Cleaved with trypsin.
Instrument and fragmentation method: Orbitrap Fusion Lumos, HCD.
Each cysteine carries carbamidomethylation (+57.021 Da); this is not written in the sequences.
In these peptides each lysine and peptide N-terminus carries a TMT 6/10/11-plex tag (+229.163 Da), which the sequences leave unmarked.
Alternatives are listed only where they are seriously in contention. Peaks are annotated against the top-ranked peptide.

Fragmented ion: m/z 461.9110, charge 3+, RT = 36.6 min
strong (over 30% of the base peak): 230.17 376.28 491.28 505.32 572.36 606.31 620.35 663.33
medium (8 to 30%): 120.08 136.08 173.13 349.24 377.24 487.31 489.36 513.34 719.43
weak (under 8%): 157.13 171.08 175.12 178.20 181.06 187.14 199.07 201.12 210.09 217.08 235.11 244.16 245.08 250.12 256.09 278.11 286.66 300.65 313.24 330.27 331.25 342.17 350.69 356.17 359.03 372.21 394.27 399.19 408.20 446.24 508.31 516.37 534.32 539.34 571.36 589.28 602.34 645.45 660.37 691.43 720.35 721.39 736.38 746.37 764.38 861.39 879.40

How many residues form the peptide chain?
Its length is 8 residues.

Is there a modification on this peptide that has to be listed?
No, nothing to report.

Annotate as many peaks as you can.
376.28  y1
606.31  b3
491.28  b2
230.17  whole tag
505.32  y2
620.35  y3
663.33  b4
377.24  b1
487.31  y2-18
120.08  F immonium
349.24  a1
217.08  TD internal
602.34  y3-18
589.28  b3-17
736.38  a5
244.16  y2-18^2
746.37  b5-18
879.40  b6
764.38  b5
861.39  b6-18
199.07  TD-18 internal
721.39  y4
245.08  DE internal

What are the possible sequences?
FNDGTDEK, 99%